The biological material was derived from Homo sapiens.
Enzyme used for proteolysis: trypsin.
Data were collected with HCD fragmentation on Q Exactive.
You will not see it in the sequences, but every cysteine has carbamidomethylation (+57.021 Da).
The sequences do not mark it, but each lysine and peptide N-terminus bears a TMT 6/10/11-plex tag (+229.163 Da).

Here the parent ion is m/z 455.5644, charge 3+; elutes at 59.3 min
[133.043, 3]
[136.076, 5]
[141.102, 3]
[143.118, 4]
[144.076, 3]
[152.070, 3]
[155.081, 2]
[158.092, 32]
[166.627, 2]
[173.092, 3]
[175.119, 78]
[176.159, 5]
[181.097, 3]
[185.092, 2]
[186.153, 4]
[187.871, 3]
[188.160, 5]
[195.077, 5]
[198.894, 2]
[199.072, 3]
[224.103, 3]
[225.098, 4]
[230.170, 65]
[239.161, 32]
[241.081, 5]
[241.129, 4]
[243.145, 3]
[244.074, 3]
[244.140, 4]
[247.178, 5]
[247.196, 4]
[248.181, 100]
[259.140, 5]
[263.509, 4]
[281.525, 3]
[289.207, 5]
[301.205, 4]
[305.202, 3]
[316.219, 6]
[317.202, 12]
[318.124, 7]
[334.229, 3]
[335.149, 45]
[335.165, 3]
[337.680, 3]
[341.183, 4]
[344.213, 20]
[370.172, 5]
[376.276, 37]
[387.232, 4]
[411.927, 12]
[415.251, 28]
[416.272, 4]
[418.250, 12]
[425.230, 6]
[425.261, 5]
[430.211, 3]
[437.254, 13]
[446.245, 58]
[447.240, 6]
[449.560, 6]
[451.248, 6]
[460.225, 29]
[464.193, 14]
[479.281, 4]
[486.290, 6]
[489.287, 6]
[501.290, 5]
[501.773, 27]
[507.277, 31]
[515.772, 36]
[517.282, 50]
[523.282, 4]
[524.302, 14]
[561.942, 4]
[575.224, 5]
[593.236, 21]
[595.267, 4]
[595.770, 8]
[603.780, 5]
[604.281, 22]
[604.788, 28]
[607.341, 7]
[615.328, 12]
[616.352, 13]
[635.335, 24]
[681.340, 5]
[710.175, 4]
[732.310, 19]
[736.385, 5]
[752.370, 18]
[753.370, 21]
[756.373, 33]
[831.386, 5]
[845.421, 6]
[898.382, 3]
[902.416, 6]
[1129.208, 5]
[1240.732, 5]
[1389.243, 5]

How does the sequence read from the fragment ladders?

The precursor m/z of 455.5644 at charge 3+ translates to a neutral mass of 1363.671 Da.

y ladder from the C-terminus, baseline water + proton = 19.018:
y1 175.119: +156.101 = R
y2 335.149: +160.030 = C(+57.02)
y3 464.193: +129.044 = E
y4 593.236: +129.043 = E
Difference between MH+ and the last y ion: 771.44 = residues not identified by this step

From the N-terminus, the b series, with one proton (1.007) as its origin:
b1 317.202: +316.195 = S with the terminal +229.16
b2 446.245: +129.043 = E
b3 517.282: +71.037 = A
b4 616.352: +99.070 = V

Between the cleavages of b 616.352 and y 593.236, by the precursor mass: 156.10 = R

Matched to SEAVREECR, 1363.672 Da calc.

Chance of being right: 99%
Peak assignments: 133.043: C(cam) immonium, 158.092: y1-NH3, 175.119: y1, 230.170: tag ion, 289.207: a1, 317.202: b1, 318.124: y2-NH3, 335.149: y2, 418.250: a2, 446.245: b2, 449.560: precursor-H2O³⁺, 451.248: b6²⁺, 460.225: y7²⁺, 464.193: y3, 489.287: a3, 515.772: b7²⁺, 517.282: b3, 575.224: y4-H2O, 593.236: y4, 616.352: b4, 732.310: y5-NH3, 902.416: y7-NH3